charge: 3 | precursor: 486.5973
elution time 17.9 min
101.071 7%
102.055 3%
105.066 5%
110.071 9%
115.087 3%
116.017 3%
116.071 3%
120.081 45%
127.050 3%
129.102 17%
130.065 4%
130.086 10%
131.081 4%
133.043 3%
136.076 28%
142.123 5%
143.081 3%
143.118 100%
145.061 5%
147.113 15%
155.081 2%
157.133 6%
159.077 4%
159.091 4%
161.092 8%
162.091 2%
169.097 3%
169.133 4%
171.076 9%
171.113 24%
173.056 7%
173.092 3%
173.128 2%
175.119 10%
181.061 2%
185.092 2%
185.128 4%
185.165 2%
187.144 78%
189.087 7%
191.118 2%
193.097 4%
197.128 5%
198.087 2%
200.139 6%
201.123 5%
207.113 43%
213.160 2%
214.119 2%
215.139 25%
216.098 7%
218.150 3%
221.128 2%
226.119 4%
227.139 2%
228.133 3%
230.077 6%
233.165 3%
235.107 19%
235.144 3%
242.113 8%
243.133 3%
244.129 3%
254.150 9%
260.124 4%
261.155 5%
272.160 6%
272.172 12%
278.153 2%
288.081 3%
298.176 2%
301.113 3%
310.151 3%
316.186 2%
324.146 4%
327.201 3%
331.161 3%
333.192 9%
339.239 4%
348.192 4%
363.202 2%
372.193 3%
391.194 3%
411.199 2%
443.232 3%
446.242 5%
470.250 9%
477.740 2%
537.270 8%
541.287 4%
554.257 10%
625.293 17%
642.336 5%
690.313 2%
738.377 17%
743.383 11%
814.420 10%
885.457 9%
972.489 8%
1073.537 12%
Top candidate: GITITSAATTAHWK
Reliability: near certain, 99%
Modified residues: none
Precursor error: +1.8 ppm
Matched intensity: 38%
Protein: Elongation factor G (fusA, A0AAW4MSW5)
Residues the ladder does not order: G1-I2
Peak annotations: 143.118 (a2+) | 171.113 (b2+) | 129.102 (y1-H2O+) | 147.113 (y1+) | 1073.537 (y10+) | 743.383 (y6+) | 130.086 (y1-NH3+) | 814.420 (y7+) | 254.150 (b3-H2O+) | 885.457 (y8+) | 470.250 (y3+) | 333.192 (y2+) | 110.071 (H immonium) | 972.489 (y9+) | 242.113 (int. TSA-H2O) | 537.270 (y10++) | 272.160 (b3+) | 642.336 (y5+) | 260.124 (int. TSA) | 226.119 (int. AAT-H2O) | 159.091 (W immonium) | 541.287 (y4+) | 443.232 (y8++) | 244.129 (int. AAT) | 372.193 (y6++) | 310.151 (int. TAH) | 331.161 (int. TSAA) | 477.740 (y9-H2O++) | 316.186 (int. TIT) | 298.176 (int. TIT-H2O) | 411.199 (int. TTAH)

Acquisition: Proteins were digested with trypsin. The measurements used Q Exactive as the mass spectrometer and HCD for fragmentation.